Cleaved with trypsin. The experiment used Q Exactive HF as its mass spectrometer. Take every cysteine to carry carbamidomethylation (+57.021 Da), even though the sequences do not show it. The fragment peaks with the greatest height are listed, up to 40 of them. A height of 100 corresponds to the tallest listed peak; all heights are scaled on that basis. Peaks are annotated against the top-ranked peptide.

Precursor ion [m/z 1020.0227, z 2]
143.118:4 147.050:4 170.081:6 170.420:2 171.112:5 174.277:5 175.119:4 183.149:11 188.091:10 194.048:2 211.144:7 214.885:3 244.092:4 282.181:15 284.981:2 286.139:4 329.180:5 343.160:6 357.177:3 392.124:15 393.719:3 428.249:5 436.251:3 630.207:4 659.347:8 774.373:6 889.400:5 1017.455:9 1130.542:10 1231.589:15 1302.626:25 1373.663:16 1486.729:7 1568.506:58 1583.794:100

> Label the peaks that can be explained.
y1 +R 175.12 | y5 659.35 | y6 +D 774.37 | y7 +D 889.40 | y8 +Q 1017.46 | y9 +I 1130.54 | y10 +T 1231.59 | y11 +A 1302.63 | y12 +A 1373.66 | y14 +PL 1583.79 | b2 +VA 171.11 | b3 +D 286.14 | b4 +G 343.16 | a2 143.12 | int(LP-CO) 183.15 | int(LP) 211.14 | int(QD) 244.09 | int(PLA) 282.18 | int(IQD) 357.18

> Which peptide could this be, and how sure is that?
{"VADGLPLAATIQDDEQLNR": "near certain"}

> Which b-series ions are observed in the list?
b2, b3 and b4.

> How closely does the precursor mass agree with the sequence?
The m/z should be 1020.0238 in theory, so the error is -1.1 ppm.

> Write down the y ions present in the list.
y1, y5, y6, y7, y8, y9, y10, y11, y12 and y14.

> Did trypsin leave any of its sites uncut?
None present.